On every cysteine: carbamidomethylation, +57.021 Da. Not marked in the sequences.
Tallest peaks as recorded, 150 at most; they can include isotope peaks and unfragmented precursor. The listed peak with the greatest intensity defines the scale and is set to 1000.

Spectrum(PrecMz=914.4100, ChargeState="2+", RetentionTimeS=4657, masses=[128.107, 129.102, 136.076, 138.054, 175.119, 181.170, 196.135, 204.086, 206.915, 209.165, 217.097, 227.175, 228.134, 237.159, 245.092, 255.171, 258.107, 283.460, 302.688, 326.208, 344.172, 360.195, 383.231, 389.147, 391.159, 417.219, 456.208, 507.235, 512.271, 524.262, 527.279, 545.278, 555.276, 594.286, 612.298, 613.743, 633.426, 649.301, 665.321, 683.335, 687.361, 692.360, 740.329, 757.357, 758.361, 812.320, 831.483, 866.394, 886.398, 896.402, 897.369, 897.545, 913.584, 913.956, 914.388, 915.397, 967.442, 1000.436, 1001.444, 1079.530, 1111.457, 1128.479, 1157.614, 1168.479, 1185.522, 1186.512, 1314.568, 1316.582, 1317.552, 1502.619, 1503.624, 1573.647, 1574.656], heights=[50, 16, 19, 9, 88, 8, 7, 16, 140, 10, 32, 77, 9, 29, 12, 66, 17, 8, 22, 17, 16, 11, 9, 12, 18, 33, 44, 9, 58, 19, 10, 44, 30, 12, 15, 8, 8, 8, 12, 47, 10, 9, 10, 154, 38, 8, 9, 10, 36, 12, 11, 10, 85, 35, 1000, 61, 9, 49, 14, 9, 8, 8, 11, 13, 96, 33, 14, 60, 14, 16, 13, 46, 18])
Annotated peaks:
m/z 128.107: a1
m/z 175.119: y1
m/z 227.175: a2
m/z 228.134: int. VAG
m/z 237.159: b2-H2O
m/z 255.171: b2
m/z 258.107: int. AGE
m/z 326.208: b3
m/z 360.195: y3
m/z 383.231: b4
m/z 389.147: int. AGEM
m/z 417.219: y4
m/z 512.271: b5
m/z 545.278: y5
m/z 740.329: y7-NH3
m/z 757.357: y7
m/z 758.361: y7 M+1
m/z 886.398: y8
m/z 1000.436: y9
m/z 1001.444: y9 M+1
m/z 1111.457: y10-NH3
m/z 1128.479: y10
m/z 1168.479: y11-NH3
m/z 1185.522: y11
m/z 1316.582: y12
m/z 1502.619: y14
m/z 1503.624: y14 M+1
m/z 1573.647: y15
m/z 1574.656: y15 M+1
Possible peptides:
* [+42.0106]-LVAGEMGQNEPDQGGQR - 0.90
PTMs: acetylation on the N-terminus
Molecular formula: C73H118N24O29S
Backbone bonds with an ion: 13 of 16
Protein: 3-hydroxyacyl-CoA dehydrogenase type-2 (HSD17B10, Q99714)
Protein positions: 131-147
Species: Homo sapiens
Residues the ladder does not order: L1-V2, P11-D12, G15-Q16

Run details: This one is from Homo sapiens. The sample: strain: OVISE; material: cultured cells; genotype: ARID1A mutant with tet-inducible wild-type ARID1A; treatment: doxycycline (ARID1A induction); dose: 1 µg/ml; time: 96 h; medium: RPMI 1640 with 10% fetal calf serum. Proteolysis: trypsin. Acquired with HCD fragmentation.